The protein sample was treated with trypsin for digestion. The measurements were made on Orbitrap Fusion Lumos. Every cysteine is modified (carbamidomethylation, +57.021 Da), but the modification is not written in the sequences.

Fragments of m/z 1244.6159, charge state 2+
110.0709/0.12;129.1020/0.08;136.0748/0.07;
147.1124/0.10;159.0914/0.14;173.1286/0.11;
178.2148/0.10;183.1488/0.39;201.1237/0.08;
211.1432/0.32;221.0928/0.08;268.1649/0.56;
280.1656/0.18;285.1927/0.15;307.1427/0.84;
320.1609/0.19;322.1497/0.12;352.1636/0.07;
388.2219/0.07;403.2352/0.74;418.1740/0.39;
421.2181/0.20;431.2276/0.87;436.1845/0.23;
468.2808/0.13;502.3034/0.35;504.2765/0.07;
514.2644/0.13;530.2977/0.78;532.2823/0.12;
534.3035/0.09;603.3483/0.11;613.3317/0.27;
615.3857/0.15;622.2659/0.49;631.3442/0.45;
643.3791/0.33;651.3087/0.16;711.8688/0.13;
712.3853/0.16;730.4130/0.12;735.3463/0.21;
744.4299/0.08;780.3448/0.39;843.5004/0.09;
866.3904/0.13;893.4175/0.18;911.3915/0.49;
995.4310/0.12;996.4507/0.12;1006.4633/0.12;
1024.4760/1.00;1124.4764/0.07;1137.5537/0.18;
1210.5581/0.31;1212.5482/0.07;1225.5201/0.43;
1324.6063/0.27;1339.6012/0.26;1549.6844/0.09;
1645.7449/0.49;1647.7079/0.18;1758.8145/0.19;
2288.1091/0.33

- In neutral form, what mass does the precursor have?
  First m/z − 1.00728, then × 2: 2487.217 Da.

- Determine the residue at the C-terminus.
  That is lysine (K).

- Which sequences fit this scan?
  VTPLGYVLPSHVTEEMLWECK (99%)

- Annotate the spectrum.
  110.0709 (immonium H); 129.1020 (y1-H2O); 136.0748 (immonium Y); 147.1124 (y1); 159.0914 (immonium W); 173.1286 (a2); 201.1237 (b2); 268.1649 (PLG internal); 280.1656 (b3-H2O); 307.1427 (y2); 320.1609 (GYV internal); 322.1497 (PSH internal); 418.1740 (y3-H2O); 421.2181 (PSHV internal); 431.2276 (PLGY internal); 436.1845 (y3); 468.2808 (b5); 530.2977 (PLGYV internal); 603.3483 (a6); 613.3317 (b6-H2O); 622.2659 (y4); 631.3442 (b6); 643.3791 (PLGYVL internal); 651.3087 (PSHVTE internal); 730.4130 (b7); 735.3463 (y5); 843.5004 (b8); 866.3904 (y6); 995.4310 (y7); 1124.4764 (y8); 1225.5201 (y9); 1645.7449 (y13); 1758.8145 (y14); 2288.1091 (y19)

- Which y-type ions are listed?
  y1, y2, y3, y4, y5, y6, y7, y8, y9, y13, y14 and y19.